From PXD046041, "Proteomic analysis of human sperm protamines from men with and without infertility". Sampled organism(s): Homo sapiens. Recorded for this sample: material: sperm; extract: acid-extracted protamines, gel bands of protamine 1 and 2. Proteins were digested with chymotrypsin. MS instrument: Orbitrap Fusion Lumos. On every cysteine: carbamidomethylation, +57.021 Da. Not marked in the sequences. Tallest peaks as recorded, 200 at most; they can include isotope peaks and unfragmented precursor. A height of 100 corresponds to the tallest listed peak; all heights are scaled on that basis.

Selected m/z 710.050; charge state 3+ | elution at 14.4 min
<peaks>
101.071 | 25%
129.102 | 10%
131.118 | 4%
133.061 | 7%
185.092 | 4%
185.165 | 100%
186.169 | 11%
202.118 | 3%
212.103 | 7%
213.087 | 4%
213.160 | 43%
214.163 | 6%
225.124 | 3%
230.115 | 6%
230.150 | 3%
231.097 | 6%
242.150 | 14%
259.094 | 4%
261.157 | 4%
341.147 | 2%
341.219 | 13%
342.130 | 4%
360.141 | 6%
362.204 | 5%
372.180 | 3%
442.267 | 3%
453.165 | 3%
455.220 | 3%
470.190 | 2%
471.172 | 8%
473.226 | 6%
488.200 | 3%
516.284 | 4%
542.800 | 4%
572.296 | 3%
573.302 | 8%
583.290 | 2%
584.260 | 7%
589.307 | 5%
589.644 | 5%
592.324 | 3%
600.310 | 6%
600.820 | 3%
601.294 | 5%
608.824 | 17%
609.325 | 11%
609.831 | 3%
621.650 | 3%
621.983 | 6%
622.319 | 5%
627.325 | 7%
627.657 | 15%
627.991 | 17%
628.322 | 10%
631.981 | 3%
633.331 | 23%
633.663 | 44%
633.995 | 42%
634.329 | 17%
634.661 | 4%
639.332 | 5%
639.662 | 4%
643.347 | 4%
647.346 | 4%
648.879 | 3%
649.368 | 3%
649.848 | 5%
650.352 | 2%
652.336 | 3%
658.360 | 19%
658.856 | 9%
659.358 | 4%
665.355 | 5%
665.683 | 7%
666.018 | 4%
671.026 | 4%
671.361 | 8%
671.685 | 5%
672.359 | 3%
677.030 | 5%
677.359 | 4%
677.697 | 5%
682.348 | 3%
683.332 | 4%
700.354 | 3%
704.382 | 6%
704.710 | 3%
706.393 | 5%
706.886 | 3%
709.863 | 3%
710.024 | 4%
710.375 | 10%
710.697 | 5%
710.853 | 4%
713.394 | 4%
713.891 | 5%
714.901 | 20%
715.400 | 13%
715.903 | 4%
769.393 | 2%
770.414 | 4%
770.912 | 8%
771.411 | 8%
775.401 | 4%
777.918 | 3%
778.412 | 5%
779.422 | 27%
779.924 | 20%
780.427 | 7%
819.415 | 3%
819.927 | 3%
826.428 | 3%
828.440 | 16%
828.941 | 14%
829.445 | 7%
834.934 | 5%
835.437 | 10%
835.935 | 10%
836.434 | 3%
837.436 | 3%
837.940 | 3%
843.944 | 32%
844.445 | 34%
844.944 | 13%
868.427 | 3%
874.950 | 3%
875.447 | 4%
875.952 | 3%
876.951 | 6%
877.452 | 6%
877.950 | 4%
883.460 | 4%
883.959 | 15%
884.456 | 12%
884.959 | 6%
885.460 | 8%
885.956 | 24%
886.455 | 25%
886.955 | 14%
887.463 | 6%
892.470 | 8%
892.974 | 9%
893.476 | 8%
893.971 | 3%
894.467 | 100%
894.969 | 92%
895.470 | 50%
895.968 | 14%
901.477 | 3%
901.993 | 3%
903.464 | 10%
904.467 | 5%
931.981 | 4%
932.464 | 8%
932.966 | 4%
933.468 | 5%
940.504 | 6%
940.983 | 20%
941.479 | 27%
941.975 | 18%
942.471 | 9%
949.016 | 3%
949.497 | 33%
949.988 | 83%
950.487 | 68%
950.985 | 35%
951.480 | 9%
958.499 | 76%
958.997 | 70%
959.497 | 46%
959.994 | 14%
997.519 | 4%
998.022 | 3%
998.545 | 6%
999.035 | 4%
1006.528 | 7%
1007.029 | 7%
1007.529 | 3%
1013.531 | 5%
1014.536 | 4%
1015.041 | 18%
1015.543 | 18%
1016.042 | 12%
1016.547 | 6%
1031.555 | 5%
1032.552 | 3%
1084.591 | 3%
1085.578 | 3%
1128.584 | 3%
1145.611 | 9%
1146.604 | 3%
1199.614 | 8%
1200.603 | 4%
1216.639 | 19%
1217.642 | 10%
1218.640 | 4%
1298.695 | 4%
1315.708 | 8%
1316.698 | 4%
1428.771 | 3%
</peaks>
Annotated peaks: y1 at 133.061; y2 at 261.157; y3 at 362.204; y5 at 647.346; y6 at 775.401; y7 at 903.464; y8 at 1031.555; y8++ at 516.284; y9 at 1145.611; y9++ at 573.302; y10 at 1216.639; y10++ at 608.824; y11 at 1315.708; y11++ at 658.360; y12++ at 714.901; y13++ at 779.422; y14++ at 843.944; y15++ at 894.467; y16++ at 958.499; y16+++ at 639.332; y17++ at 1015.041; y17+++ at 677.030; b2 at 213.160; b3 at 341.219; b4 at 442.267; b6 at 700.354; b17++ at 998.545; y9-NH3 at 1128.584; y10-NH3 at 1199.614; y10-NH3++ at 600.310; y11-NH3 at 1298.695; y11-NH3++ at 649.848; y12-NH3++ at 706.393; y13-H2O++ at 770.414; y13-NH3++ at 770.912; y14-H2O++ at 834.934; y14-NH3++ at 835.437; y15-NH3++ at 885.956; y16-H2O++ at 949.497; y16-NH3++ at 949.988; y17-NH3++ at 1006.528; b6-H2O at 682.348; b6-NH3 at 683.332; a2 at 185.165; a6 at 672.359; prec-NH3+++ at 704.382; int(QT-CO) at 202.118; int(QT-H2O) at 212.103; int(TE-H2O) at 213.087; int(QT) at 230.115; int(TK) at 230.150; int(TE) at 231.097; int(LQ) at 242.150; int(EE) at 259.094; int(TEE-H2O) at 342.130; int(TEE) at 360.141; int(EEL) at 372.180; int(TEEL) at 473.226; int(QTEE) at 488.200; imm. Q at 101.071; a2 isotope at 186.169; b2 isotope at 214.163; y10++ isotope at 609.325; y10++ 2nd isotope at 609.831; y16+++ isotope at 639.662; y11-NH3++ isotope at 650.352; y11++ isotope at 658.856; y11++ 2nd isotope at 659.358; y17+++ isotope at 677.359; y17+++ 2nd isotope at 677.697; prec-NH3+++ isotope at 704.710; y12++ isotope at 715.400; y12++ 2nd isotope at 715.903; y13-NH3++ isotope at 771.411; y13++ isotope at 779.924; y13++ 2nd isotope at 780.427; y14-NH3++ isotope at 835.935; y14-NH3++ 2nd isotope at 836.434; y14++ isotope at 844.445; y14++ 2nd isotope at 844.944; y15-NH3++ isotope at 886.455; y15-NH3++ 2nd isotope at 886.955; y15-NH3++ 3rd isotope at 887.463; y15++ isotope at 894.969; y15++ 2nd isotope at 895.470; y15++ 3rd isotope at 895.968; y7 isotope at 904.467; y16-NH3++ isotope at 950.487; y16-NH3++ 2nd isotope at 950.985; y16-NH3++ 3rd isotope at 951.480; y16++ isotope at 958.997; y16++ 2nd isotope at 959.497; y16++ 3rd isotope at 959.994; y17-NH3++ isotope at 1007.029; y17-NH3++ 2nd isotope at 1007.529; y17++ isotope at 1015.543; y17++ 2nd isotope at 1016.042; y17++ 3rd isotope at 1016.547; y8 isotope at 1032.552; y10 isotope at 1217.642; y10 2nd isotope at 1218.640
Best candidate: VLQTEELVANKQQRETKN (0.99)
Modified residues: none; Cleavages seen: 16 of 17; Protein: Semenogelin-1 (SEMG1, P04279); Position in protein: 195-212; Species: Homo sapiens; Observed mass: 2127.128 Da; Specificity: one end was not made by the enzyme